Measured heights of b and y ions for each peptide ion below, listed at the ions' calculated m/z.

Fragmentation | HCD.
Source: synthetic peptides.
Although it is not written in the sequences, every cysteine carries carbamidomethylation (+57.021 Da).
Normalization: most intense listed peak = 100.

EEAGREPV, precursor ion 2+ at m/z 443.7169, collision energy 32
(118.0863 4) "y1",(215.1390 38) "y2",(259.0925 7) "b2",(314.6743 6) "y6 2+"
(344.1816 2) "y3",(500.2827 4) "y4",(543.2521 4) "b5",(557.3042 53) "y5"
(628.3413 100) "y6",(672.2947 4) "b6",(757.3839 9) "y7"

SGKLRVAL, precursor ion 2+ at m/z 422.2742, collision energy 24
(132.1019 14) "y1",(145.0608 9) "b2",(203.1390 12) "y2",(271.6741 6) "b5 2+"
(273.1557 10) "b3",(302.2074 2) "y3",(321.2083 11) "b6 2+",(350.2474 57) "y6 2+"
(356.7269 100) "b7 2+",(378.7581 45) "y7 2+",(386.2398 12) "b4",(458.3085 29) "y4"
(542.3409 10) "b5",(571.3926 95) "y5",(641.4093 12) "b6",(699.4875 13) "y6"
(712.4464 18) "b7",(756.5090 3) "y7"

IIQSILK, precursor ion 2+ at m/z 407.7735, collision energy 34
(147.1128 71) "y1",(260.1969 100) "y2",(351.2314 35) "y6 2+",(442.2660 24) "b4"
(555.3501 29) "b5",(701.4556 99) "y6"

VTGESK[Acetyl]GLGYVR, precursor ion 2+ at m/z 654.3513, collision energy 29
(175.1190 12) "y1",(201.1234 35) "b2",(258.1448 13) "b3",(274.1874 18) "y2"
(387.1874 11) "b4",(417.7452 5) "y7 2+",(437.2507 10) "y3",(461.2613 14) "y8 2+"
(474.2195 4) "b5",(494.2722 55) "y4",(525.7825 3) "y9 2+",(554.2933 13) "y10 2+"
(604.8171 34) "y11 2+",(607.3562 17) "y5",(644.3250 6) "b6",(664.3777 100) "y6"
(701.3464 3) "b7",(814.4305 4) "b8",(834.4832 29) "y7",(871.4520 1) "b9"
(921.5153 62) "y8",(1034.5153 3) "b10",(1050.5579 10) "y9",(1107.5793 73) "y10"
(1208.6270 10) "y11"

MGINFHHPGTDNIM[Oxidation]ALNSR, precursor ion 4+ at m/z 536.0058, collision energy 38
(175.1190 18) "y1",(189.0692 15) "b2",(262.1510 9) "y2",(302.1533 6) "b3"
(354.1789 3) "y6 2+",(376.1939 43) "y3",(416.1962 4) "b4",(489.2780 38) "y4"
(496.2320 1) "b9 2+",(560.3151 100) "y5",(563.2646 4) "b5",(604.2693 22) "b11 2+"
(661.2908 59) "b12 2+",(700.3235 10) "b6",(707.3505 28) "y6",(717.8328 4) "b13 2+"
(791.3505 2) "b14 2+",(837.3824 16) "b7",(1321.5742 3) "b12"

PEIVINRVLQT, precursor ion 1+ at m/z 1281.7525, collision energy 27
(340.1867 8) "b3",(439.2551 13) "b4",(552.3392 7) "b5",(616.3777 7) "y5"
(822.4832 24) "b7",(921.5516 10) "b8",(1034.6357 12) "b9",(1055.6571 82) "y9"
(1162.6942 100) "b10"